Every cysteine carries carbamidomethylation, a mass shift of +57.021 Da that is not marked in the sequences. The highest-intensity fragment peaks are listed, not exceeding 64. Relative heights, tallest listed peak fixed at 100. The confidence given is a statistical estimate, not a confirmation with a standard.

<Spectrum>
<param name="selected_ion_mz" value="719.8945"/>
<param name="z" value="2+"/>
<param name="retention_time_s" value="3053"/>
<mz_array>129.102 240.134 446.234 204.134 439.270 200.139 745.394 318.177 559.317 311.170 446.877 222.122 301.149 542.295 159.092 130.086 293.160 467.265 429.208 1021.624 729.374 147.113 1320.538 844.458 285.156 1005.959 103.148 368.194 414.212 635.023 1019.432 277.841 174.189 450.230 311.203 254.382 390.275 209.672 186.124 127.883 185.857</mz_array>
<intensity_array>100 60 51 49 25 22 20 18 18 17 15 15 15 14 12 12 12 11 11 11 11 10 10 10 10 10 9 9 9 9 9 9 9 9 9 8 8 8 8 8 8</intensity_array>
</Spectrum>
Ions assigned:
147.113 y1 +K
204.134 y2 +G
318.177 y3 +N
446.234 y5 +GA
559.317 y6 +L
745.394 y7 +W
844.458 y8 +V
240.134 b2 +[-17.0265]-QK
311.170 b3 +A
368.194 b4 +G
467.265 b5 +V
129.102 y1-H2O
130.086 y1-NH3
186.124 y2-H2O
301.149 y3-NH3
429.208 y5-NH3
542.295 y6-NH3
222.122 b2-H2O
293.160 b3-H2O
450.230 b5-NH3
200.139 int KA
285.156 int GVQ
414.212 int QVW
159.092 imm(W)
Call: [-17.0265]-QKAGVQVWLGANGK, firm, 99%
Modified residues: cyclisation to pyroglutamate on the N-terminus
Theoretical neutral mass: 1437.7728 Da
Precursor mass error: +1.1 ppm
Bond coverage: 11 of 13
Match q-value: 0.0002
Stretches of unproven order: Q1-K2, G10-A11

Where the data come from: The sample derives from Homo sapiens. Enzymatic digestion was performed using trypsin. MS/MS on Q Exactive, fragmentation by HCD.